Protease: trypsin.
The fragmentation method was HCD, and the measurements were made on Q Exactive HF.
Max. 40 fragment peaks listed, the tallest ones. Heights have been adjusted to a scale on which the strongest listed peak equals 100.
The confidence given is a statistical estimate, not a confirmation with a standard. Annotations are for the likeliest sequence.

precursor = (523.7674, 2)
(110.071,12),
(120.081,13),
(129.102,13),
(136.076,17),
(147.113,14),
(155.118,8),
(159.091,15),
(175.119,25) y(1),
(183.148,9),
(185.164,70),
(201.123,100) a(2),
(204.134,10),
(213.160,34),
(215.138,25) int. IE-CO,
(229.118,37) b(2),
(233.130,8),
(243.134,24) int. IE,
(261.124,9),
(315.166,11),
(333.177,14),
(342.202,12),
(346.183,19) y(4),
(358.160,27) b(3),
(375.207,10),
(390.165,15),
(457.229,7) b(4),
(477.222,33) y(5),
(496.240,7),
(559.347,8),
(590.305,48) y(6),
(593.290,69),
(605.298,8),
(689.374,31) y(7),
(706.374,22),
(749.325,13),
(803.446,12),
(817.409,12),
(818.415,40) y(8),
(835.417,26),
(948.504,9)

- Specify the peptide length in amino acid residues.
  10 residues long.

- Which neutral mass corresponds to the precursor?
  1045.520 Da, from (m/z − 1.00728) × 2.

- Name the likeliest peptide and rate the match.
  DIEVIMGGGR
Posterior probability: 99%
Apparently also in the isolation window: VLELPYEGK (2+, m/z 524.29): 147.113: y(1), 204.134: y(2), 213.160: b(2), 333.177: y(3), 342.202: b(3), 496.240: y(4), 593.290: y(5), 706.374: y(6), 835.417: y(7), 948.504: y(8)